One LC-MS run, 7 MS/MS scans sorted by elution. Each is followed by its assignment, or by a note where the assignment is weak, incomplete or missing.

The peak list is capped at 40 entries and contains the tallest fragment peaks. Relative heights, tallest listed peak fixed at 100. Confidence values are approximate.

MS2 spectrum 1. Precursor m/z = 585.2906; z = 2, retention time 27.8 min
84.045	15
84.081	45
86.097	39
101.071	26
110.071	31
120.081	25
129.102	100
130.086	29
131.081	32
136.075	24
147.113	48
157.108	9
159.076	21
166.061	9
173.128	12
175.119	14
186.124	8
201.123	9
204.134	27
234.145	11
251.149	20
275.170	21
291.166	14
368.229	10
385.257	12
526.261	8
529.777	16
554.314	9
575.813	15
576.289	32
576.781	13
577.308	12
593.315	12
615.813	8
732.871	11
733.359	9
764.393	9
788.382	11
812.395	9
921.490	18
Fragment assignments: y1-H2O at 129.102 | y1 at 147.113 | immonium K-NH3 at 84.081 | b5 at 576.289 | y1-NH3 at 130.086 | y2 at 204.134 | immonium F at 120.081 | y3 at 275.170 | precursor-NH3^2+ at 576.781 | y2-H2O at 186.124
Candidates:
1. RFNTGW[Dioxidation]TAGK [low]

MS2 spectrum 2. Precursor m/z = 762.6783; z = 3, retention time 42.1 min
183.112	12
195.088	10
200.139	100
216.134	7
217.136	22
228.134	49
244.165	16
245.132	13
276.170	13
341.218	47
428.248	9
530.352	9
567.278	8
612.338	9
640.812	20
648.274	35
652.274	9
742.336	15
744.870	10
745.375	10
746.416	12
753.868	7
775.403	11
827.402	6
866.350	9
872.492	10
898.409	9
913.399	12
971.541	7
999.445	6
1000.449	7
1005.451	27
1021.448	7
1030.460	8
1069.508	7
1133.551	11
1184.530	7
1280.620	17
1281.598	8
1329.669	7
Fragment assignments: a2 at 200.139 | b2 at 228.134 | b3 at 341.218 | y6 at 746.416 | b4 at 428.248 | b9-H2O at 1021.448
Candidates:
1. NILSKPFADQEEDSEIRNK plus an iron(III) ion in place of three protons (+52.911 Da), site not determined [low]

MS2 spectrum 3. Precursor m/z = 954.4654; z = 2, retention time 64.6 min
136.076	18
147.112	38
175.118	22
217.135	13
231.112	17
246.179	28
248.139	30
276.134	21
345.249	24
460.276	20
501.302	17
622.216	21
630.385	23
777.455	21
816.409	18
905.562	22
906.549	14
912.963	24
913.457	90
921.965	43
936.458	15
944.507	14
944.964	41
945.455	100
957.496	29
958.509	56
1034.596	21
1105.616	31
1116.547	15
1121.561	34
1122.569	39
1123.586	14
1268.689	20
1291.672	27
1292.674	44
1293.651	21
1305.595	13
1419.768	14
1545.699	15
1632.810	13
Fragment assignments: precursor-NH3^2+ at 945.455 | precursor-CH4SO^2+ at 921.965 | precursor-H2O^2+ at 944.964 | y1 at 147.112 | y10 at 1105.616 | a2 at 248.139 | y2 at 246.179 | y3 at 345.249 | y6 at 630.385 | y8 at 905.562 | y9 at 1034.596 | b5-NH3 at 622.216 | b2 at 276.134 | y7 at 777.455 | y11 at 1268.689 | y4 at 460.276 | immonium Y at 136.076 | y14^2+ at 816.409
Candidates:
1. QFSEM[Oxidation]YAEKFGIDVVK at M+1 [very high]
Calculated mass: 1905.9183 Da
Explained intensity: 49%

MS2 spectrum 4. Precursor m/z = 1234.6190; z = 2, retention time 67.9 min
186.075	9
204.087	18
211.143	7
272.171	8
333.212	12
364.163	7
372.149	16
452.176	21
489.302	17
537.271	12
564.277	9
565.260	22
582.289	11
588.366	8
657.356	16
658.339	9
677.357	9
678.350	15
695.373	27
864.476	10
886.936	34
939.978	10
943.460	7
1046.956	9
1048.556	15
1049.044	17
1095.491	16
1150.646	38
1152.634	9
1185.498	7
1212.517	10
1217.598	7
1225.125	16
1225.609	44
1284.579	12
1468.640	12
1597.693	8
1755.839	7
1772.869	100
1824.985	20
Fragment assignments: y17 at 1772.869 | precursor-NH3^2+ at 1225.609 | y17^2+ at 886.936 | b6 at 695.373 | b5-NH3 at 565.260 | b4-NH3 at 452.176 | y5 at 489.302 | precursor-H2O^2+ at 1225.125 | b3 at 372.149 | b6-NH3 at 678.350 | y20^2+ at 1048.556 | y3 at 333.212 | b5 at 582.289 | b6-H2O at 677.357 | b5-H2O at 564.277 | y6 at 588.366 | y18^2+ at 943.460 | y17-NH3 at 1755.839 | int. PL at 211.143
Candidates:
1. QNEPLIPGHEFC[Carbamidomethyl]GTVEAVGVSVK at M+1 [high]
Calculated mass: 2466.2213 Da
Explained intensity: 60%

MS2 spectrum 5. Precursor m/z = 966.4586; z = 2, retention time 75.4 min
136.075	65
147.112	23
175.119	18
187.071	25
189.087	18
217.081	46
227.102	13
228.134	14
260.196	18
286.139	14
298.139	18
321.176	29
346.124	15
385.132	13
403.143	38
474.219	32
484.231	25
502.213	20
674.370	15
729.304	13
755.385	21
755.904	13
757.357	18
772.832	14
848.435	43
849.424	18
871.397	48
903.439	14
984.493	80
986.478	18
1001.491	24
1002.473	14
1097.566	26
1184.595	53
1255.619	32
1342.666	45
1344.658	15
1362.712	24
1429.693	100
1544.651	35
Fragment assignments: y13 at 1429.693 | immonium Y at 136.075 | y10 at 1184.595 | y7 at 871.397 | b2 at 217.081 | y12 at 1342.666 | b4 at 403.143 | y11 at 1255.619 | a5 at 474.219 | y3 at 321.176 | y9 at 1097.566 | int. EG at 187.071 | y1 at 147.112 | b5 at 502.213 | y6 at 757.357 | a2 at 189.087 | b3 at 346.124 | int. LN at 228.134 | int. EGV at 286.139 | b8-H2O at 729.304 | b4-H2O at 385.132
Candidates:
1. SEEGVSSASILNC[Carbamidomethyl]LYSSK at M+1 [very high]
Calculated mass: 1929.8990 Da
Explained intensity: 61%

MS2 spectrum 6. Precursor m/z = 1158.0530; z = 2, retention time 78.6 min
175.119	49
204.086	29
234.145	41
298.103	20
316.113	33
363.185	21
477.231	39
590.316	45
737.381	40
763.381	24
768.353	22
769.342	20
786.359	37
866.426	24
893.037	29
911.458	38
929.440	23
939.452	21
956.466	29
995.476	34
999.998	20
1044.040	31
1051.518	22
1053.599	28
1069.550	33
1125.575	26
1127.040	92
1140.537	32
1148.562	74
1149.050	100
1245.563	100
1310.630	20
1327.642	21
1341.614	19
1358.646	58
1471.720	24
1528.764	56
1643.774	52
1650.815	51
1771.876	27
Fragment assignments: y10 at 1245.563 | precursor-NH3^2+ at 1149.050 | precursor-H2O^2+ at 1148.562 | y11 at 1358.646 | y13 at 1528.764 | y14 at 1643.774 | y5 at 590.316 | y2 at 234.145 | y6 at 737.381 | y4 at 477.231 | b7 at 786.359 | y8 at 995.476 | b10 at 1069.550 | b3 at 316.113 | y9-H2O at 1140.537 | b9 at 956.466 | y15 at 1771.876 | y7 at 866.426 | y12 at 1471.720 | b7-H2O at 768.353 | y3 at 363.185 | b9-NH3 at 939.452 | b7-NH3 at 769.342 | y17^2+ at 999.998 | b3-H2O at 298.103 | y11-NH3 at 1341.614
Candidates:
1. EADLNKDGLISYEEFLNESK at M+1 [very high]
Calculated mass: 2313.1012 Da
Explained intensity: 68%

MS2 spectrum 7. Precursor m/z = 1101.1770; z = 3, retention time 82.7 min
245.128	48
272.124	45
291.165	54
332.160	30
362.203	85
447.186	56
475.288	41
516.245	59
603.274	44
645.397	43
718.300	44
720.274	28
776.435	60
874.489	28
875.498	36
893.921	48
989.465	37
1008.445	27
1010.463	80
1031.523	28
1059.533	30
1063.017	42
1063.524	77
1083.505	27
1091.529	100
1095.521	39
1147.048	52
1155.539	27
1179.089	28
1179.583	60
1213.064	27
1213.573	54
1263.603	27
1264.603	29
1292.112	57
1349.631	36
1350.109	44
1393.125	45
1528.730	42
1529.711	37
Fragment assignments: y20^2+ at 1091.529 | y4 at 362.203 | y28^3+ at 1010.463 | y19^2+ 13C at 1063.524 | y8 at 776.435 | b5 at 516.245 | y24^2+ at 1292.112 | int. DPFS at 447.186 | y22^2+ 13C at 1213.573 | y3 at 291.165 | y21-NH3^2+ at 1147.048 | y16^2+ at 893.921 | int. PF at 245.128 | y26^2+ at 1393.125 | b3 at 272.124 | b6 at 603.274 | b7 at 718.300 | y7 at 645.397 | y19^2+ at 1063.017 | y5 at 475.288 | y9 at 875.498 | y25^2+ at 1349.631 | y20-CH4SO^2+ at 1059.533 | int. PFS at 332.160 | y23^2+ at 1263.603 | y21^2+ at 1155.539 | y22^2+ at 1213.064
Candidates:
1. VGDPFSDGTDQGPQIDQDM[Oxidation]YDKVMGLIASGK at M+1 [very high]
Calculated mass: 3299.4962 Da
Explained intensity: 75%

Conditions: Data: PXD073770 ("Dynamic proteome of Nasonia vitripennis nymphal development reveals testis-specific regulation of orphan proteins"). The sample originates from Nasonia vitripennis. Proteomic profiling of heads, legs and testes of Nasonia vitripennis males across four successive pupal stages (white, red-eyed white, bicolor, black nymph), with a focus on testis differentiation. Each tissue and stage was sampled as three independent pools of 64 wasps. Proteolysis was carried out with trypsin. For these measurements the instrument was Q Exactive HF.